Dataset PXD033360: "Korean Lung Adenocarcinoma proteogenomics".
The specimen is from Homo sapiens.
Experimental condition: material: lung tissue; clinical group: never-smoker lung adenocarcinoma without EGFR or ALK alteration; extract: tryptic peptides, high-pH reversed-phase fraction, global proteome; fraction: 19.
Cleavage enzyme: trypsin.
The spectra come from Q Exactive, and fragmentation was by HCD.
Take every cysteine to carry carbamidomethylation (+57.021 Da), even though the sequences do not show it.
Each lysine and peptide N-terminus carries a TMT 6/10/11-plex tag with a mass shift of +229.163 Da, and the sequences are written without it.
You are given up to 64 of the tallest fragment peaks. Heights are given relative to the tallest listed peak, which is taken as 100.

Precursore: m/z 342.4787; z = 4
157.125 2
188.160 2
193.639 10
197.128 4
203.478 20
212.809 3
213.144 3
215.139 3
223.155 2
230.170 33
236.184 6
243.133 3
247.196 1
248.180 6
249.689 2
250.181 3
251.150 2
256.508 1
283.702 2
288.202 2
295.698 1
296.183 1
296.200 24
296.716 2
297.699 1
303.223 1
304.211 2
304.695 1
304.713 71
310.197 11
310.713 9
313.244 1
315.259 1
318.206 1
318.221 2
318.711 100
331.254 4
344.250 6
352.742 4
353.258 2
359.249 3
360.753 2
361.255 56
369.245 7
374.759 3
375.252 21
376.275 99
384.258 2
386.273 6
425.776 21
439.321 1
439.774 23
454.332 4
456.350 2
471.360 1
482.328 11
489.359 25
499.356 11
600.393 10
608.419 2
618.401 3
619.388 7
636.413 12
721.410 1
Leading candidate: RLHLELK
Assignment confidence: 0.60
Close rivals: RIHLEIK (0.35)
Leucine and isoleucine cannot be told apart here.
Neutral mass: 1365.886 Da
Fragment ions, taking the likeliest candidate:
* 193.639 = b1^2
* 212.809 = b3^3
* 215.139 = internal LE-CO
* 223.155 = internal LH-CO
* 230.170 = intact tag
* 243.133 = internal LE
* 250.181 = b2^2
* 251.150 = internal LH
* 310.197 = b3-NH3^2
* 318.711 = b3^2
* 359.249 = y1-NH3
* 375.252 = b4^2
* 376.275 = y1
* 386.273 = b1
* 439.774 = b5^2
* 471.360 = a2
* 482.328 = b2-NH3
* 489.359 = y2
* 499.356 = b2
* 600.393 = y3-H2O
* 608.419 = a3
* 618.401 = y3
* 619.388 = b3-NH3
* 636.413 = b3